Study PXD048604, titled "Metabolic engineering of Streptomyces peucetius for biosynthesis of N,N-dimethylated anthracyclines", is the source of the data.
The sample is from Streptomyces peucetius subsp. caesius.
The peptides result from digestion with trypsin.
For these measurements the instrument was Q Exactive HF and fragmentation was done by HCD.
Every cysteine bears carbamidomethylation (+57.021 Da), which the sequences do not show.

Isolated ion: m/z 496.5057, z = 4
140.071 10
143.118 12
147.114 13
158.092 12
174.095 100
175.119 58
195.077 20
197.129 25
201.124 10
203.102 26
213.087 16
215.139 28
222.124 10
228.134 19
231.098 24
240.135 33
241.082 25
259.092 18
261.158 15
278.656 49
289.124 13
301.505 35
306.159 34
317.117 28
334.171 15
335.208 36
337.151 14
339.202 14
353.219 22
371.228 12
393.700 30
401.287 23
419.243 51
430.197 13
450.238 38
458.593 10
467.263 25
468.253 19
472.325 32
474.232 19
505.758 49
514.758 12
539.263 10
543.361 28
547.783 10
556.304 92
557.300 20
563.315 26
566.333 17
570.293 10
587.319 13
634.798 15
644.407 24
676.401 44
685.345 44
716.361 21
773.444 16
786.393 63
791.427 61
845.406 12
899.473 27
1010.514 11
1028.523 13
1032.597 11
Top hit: EKLNVNQEELTEHLMR
Conf.: 99%
Could also be: -
Modified residues: none | Matched intensity: 54% | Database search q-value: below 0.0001 | Taxon: Streptomyces peucetius | Order taken from the database: E1-L3, N4-E8
Labelled peaks:
140.071 10 n/a
143.118 12 n/a
147.114 13 n/a
158.092 12 y1-NH3
174.095 100 n/a
175.119 58 y1
195.077 20 n/a
197.129 25 int. LT-H2O
201.124 10 n/a
203.102 26 int. TE-CO
213.087 16 int. TE-H2O
215.139 28 int. LT
222.124 10 n/a
228.134 19 int. LN
231.098 24 int. TE
240.135 33 b2-H2O
241.082 25 int. EE-H2O
259.092 18 int. EE
261.158 15 n/a
278.656 49 y4(2+)
289.124 13 n/a
301.505 35 n/a
306.159 34 y2
317.117 28 n/a
334.171 15 y5-H2O(2+)
335.208 36 n/a
337.151 14 n/a
339.202 14 n/a
353.219 22 b3-H2O
371.228 12 b3
393.700 30 y6(2+)
401.287 23 n/a
419.243 51 y3
430.197 13 n/a
450.238 38 y7(2+)
458.593 10 n/a
467.263 25 b4-H2O
468.253 19 n/a
472.325 32 n/a
474.232 19 n/a
505.758 49 y8-H2O(2+)
514.758 12 y8(2+)
539.263 10 n/a
543.361 28 n/a
547.783 10 n/a
556.304 92 y4
557.300 20 n/a
563.315 26 n/a
566.333 17 b5-H2O
570.293 10 n/a
587.319 13 n/a
634.798 15 y10-NH3(2+)
644.407 24 n/a
676.401 44 n/a
685.345 44 y5
716.361 21 n/a
773.444 16 n/a
786.393 63 y6
791.427 61 n/a
845.406 12 n/a
899.473 27 y7
1010.514 11 y8-H2O
1028.523 13 y8
1032.597 11 n/a